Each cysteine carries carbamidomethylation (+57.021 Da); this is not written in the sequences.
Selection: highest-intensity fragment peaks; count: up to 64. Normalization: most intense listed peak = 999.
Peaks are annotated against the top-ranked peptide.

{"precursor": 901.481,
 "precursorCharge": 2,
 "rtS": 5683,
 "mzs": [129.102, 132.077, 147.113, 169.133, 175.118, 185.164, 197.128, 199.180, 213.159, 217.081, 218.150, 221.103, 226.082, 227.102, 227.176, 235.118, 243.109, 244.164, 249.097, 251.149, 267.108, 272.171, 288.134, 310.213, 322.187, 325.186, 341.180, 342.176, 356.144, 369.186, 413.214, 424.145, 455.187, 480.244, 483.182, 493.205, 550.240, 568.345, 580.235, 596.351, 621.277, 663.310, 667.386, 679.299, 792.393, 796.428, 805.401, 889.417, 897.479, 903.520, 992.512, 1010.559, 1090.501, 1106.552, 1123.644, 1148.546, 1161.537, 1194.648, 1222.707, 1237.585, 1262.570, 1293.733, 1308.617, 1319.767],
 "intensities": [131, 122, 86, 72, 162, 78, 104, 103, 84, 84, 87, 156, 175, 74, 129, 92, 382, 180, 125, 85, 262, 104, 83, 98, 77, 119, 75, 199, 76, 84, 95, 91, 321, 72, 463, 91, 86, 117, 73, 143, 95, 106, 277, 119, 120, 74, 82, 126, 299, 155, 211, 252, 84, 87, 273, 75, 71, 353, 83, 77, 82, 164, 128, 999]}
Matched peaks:
| m/z | ion |
|---|---|
| 175.118 | y1 |
| 272.171 | y2 |
| 596.351 | y5 |
| 667.386 | y6 |
| 796.428 | y7 |
| 897.479 | y8 |
| 1010.559 | y9 |
| 1123.644 | y10 |
| 1222.707 | y11 |
| 1319.767 | y12 |
| 217.081 | b2 |
| 483.182 | b4 |
| 580.235 | b5 |
| 679.299 | b6 |
| 792.393 | b7 |
| 369.186 | y3-NH3 |
| 455.187 | a4 |
| 310.213 | PVL internal |
| 325.186 | PLN internal |
| 493.205 | EEHP internal |
Top candidate: SEEHPVLLTEAPLNPR
Match confidence: 0.99
Explained intensity: 44%
Protein's organism: Homo sapiens

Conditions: Sample species: Homo sapiens. Sample details: material: colon mucosa biopsy (sigmoid); clinical group: ulcerative colitis (non-inflamed tissue); method: nanoLC C18, Q Exactive Plus, positive DDA, label-free. Fragmentation was done with HCD.